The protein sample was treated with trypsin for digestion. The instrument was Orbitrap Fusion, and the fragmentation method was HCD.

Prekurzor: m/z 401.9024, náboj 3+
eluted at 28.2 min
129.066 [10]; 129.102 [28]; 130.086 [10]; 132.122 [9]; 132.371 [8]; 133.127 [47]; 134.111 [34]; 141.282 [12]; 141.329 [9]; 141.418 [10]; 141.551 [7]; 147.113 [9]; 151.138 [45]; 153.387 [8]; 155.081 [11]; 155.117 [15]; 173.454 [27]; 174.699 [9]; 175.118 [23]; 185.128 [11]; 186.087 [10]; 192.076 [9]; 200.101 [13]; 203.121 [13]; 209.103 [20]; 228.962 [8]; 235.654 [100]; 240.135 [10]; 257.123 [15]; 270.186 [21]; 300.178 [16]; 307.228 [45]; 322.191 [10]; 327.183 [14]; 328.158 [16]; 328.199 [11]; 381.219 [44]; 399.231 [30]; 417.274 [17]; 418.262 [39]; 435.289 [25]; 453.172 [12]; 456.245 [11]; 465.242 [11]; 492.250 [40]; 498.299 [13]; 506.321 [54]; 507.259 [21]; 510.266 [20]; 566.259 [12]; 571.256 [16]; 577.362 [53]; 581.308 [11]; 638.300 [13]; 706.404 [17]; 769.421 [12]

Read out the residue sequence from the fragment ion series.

The neutral mass is 1202.685 Da for the 3+ precursor at m/z 401.9024.

y series read C-terminus first; origin at water plus a proton (19.018):
y1 151.138: +132.120 = K(+4.03)
y? 307.228: +156.090 = perhaps R, or G + V (order unknown)
y? 435.289: +128.061 = Q
y? 506.321: +71.032 = A
y? 577.362: +71.041 = A
y? 706.404: +129.042 = E
Step from the last y ion to MH+: 497.29 = an unresolved gap

b series, read from the N-terminus, starting from a proton (1.007):
b2 270.186: +269.179 = perhaps L/I + R (order unknown)
b3 399.231: +129.045 = E
b4 498.299: +99.068 = V
b? 769.421: +271.122 = perhaps D + R (order unknown)

Putting the steps together: {269.179}EVEAAQ{156.090}K[Label:2H(4)]. This is not a full sequence.

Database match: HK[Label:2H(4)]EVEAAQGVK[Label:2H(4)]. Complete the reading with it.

269.179 Da is HK[Label:2H(4)], whose residues add up to 269.179.
156.090 Da is GV, whose residues add up to 156.090.
The whole peptide comes to 1202.686 Da, against 1202.685 measured.

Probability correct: 99%
Peaks accounted for: 506.32 -> y5; 577.36 -> y6; 133.13 -> y1-H2O; 151.14 -> y1; 307.23 -> y3; 381.22 -> b3-H2O; 418.26 -> y4-NH3; 134.11 -> y1-NH3; 399.23 -> b3; 435.29 -> y4; 270.19 -> b2; 417.27 -> y4-H2O; 706.40 -> y7; 257.12 -> internal AQG; 498.30 -> b4; 769.42 -> b7